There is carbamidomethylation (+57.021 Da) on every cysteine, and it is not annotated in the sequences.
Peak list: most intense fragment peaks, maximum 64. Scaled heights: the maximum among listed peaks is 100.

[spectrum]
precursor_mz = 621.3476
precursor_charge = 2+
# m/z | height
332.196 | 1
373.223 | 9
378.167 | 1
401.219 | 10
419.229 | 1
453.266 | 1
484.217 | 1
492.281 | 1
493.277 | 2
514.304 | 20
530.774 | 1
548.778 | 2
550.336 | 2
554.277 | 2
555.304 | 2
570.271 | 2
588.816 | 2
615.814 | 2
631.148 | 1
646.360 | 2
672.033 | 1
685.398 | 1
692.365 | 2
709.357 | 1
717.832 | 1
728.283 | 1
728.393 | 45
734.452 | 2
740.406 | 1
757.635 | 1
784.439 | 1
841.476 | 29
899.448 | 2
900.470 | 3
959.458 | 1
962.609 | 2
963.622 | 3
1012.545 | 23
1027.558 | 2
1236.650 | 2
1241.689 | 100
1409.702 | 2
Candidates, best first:
  K(+86.04)WLPELVDR (confidence 0.90)
Modified residues: hydroxyisobutyrylation on K1 | Chemical formula: C58H92N14O16 | Calculated mass: 1240.6816 Da | Precursor error: -0.7 ppm | Backbone bonds with an ion: 4 of 8 | Protein match: Methylmalonate-semialdehyde/malonate-semialdehyde dehydrogenase [acylating], mitochondrial (Aldh6a1, Q9EQ20) | Protein positions: 331-339 | Order not fixed by the main ion series: P4-E5, L6-R9
Explained peaks: 373.223 (a2) | 401.219 (b2) | 514.304 (b3) | 728.393 (y6) | 740.406 (b5) | 841.476 (y7) | 1027.558 (y8) | 1241.689 (parent)

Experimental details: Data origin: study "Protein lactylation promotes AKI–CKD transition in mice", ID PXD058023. The material is from Mus musculus. Sample details: material: kidney. Proteolysis was carried out with trypsin. Mass spectrometer: timsTOF Pro. Processing: isotope clusters collapsed and converted to charge 1; other peaks left as measured.